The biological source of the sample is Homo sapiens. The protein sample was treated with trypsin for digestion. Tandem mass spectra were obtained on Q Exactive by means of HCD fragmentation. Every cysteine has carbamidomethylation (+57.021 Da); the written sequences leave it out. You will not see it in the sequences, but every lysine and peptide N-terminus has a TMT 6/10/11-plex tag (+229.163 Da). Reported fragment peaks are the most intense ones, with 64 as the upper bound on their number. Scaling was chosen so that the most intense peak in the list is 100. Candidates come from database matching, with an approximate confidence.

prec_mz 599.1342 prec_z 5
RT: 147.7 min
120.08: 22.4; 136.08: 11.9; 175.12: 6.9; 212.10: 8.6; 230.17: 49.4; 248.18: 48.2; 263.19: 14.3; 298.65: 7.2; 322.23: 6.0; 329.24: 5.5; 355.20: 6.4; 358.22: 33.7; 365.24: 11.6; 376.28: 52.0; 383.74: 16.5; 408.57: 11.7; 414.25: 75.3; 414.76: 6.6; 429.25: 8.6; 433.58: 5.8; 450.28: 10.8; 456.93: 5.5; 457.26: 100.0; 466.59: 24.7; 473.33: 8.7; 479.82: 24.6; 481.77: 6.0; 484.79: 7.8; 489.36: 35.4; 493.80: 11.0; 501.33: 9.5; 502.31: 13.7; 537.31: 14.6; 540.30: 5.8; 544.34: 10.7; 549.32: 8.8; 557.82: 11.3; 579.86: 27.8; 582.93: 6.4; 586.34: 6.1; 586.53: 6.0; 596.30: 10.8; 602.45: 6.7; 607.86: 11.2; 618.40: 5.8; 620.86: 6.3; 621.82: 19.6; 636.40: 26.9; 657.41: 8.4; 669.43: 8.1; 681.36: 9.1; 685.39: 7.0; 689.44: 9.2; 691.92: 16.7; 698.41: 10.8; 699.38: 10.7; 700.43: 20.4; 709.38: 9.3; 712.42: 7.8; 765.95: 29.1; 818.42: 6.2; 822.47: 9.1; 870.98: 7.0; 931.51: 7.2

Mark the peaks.
376.28 -> y1 +K; 489.36 -> y2 +I; 618.40 -> y3 +E; 689.44 -> y4 +A; 479.82 -> y6^2+ +LR; 544.34 -> y7^2+ +E; 579.86 -> y8^2+ +A; 636.40 -> y9^2+ +L; 700.43 -> y10^2+ +Q; 765.95 -> y11^2+ +M; 358.22 -> b4^2+; 414.76 -> b5^2+ +L; 450.28 -> b6^2+ +A; 493.80 -> b7^2+ +S; 557.82 -> b8^2+ +Q; 691.92 -> y10-NH3^2+; 698.41 -> b4-NH3; 484.79 -> b7-H2O^2+; 586.34 -> precursor-CH4SO^5+; 230.17 -> tag ion; 586.53 -> precursor-CH4SO^5+ M+1

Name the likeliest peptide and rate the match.
RLTDLASQM[Oxidation]AEMQLAELRAEIK, probability 0.90; alternatively RLTDLASQMAEM[Oxidation]QLAELRAEIK, probability 0.10
Same sequence; the site is what is uncertain.

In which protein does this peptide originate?
SPATS2-like protein (SPATS2L, Q9NUQ6), residues 298 to 319.

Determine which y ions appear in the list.
y1, y2, y3, y4, y6, y7, y8, y9, y10 and y11.